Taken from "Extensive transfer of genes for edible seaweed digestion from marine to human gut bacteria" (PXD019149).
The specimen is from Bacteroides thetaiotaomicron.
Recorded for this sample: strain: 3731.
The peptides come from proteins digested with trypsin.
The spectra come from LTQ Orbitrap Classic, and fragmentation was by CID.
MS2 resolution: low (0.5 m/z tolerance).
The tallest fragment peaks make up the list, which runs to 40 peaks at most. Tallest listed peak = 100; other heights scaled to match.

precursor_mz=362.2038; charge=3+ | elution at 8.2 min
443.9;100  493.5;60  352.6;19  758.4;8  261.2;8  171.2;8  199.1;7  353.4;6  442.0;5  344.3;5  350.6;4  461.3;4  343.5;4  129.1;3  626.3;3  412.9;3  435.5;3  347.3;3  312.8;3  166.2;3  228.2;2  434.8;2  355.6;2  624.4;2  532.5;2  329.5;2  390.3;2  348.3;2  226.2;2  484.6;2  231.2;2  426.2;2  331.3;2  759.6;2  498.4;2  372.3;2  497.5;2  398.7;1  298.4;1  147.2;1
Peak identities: y2 +NK at 261.2 | y4 +AE at 461.3 | y5 +A at 532.5 | y7 +PE at 758.4 | y8²⁺ +K at 443.9 | y9²⁺ +V at 493.5 | b2 +VV at 199.1 | b6 at 624.4 | b6²⁺ at 312.8 | b8²⁺ +AE at 412.9 | y1-H2O at 129.1 | y8-H2O²⁺ at 434.8 | a2 at 171.2 | y7 M+1 at 759.6
Sequences that fit: {"VVKPEAAENK": "99%"}
Mass error: -2.6 ppm; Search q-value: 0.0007; Source protein: Sigma-54 modulation protein (BT_2741, Q8A462); Order taken from the database: P4-E5, A7-E8, N9-K10